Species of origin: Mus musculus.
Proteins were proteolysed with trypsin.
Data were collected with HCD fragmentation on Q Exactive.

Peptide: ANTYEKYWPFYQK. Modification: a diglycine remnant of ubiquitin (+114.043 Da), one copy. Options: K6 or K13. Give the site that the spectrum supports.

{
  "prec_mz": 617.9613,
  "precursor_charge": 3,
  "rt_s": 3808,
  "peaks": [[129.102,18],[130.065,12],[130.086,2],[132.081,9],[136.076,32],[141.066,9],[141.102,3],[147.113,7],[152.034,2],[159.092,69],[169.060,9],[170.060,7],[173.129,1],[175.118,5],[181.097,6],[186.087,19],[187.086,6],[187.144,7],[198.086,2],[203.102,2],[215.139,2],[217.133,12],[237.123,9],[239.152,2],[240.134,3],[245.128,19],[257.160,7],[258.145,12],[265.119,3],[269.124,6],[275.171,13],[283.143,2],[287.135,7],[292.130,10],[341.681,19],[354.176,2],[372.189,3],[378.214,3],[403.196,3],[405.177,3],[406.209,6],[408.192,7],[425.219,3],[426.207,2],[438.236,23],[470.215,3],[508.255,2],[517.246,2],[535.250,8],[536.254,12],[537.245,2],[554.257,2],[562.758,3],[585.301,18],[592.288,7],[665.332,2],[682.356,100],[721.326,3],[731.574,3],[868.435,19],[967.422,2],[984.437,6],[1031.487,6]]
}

A fit to y5^2+ at 341.681, y3 at 438.236 and y5 at 682.356 is obtained with K6 and not with K13. Position of the modification: K6. Written out: ANTYEK(+114.04)YWPFYQK.

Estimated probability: 0.99
Fragment matches:
- 147.11: y1
- 275.17: y2
- 438.24: y3
- 585.30: y4
- 682.36: y5
- 341.68: y5^2+
- 868.44: y6
- 186.09: b2
- 287.14: b3
- 984.44: b7
- 129.10: y1-18
- 130.09: y1-17
- 257.16: y2-18
- 258.15: y2-17
- 665.33: y5-17
- 426.21: y6-17^2+
- 169.06: b2-17
- 269.12: b3-18
- 967.42: b7-17
- 217.13: internal PF-28
- 237.12: internal TY-28
- 245.13: internal PF
- 265.12: internal TY
- 292.13: internal YQ
- 354.18: internal EK(+114.04)-18
- 372.19: internal EK(+114.04)
- 378.21: internal K(+114.04)Y-28
- 406.21: internal K(+114.04)Y
- 408.19: internal PFY
- 535.25: internal YEK(+114.04)
- 536.25: internal PFYQ
- 592.29: internal K(+114.04)YW
- 721.33: internal EK(+114.04)YW
- 136.08: immonium Y
- 159.09: immonium W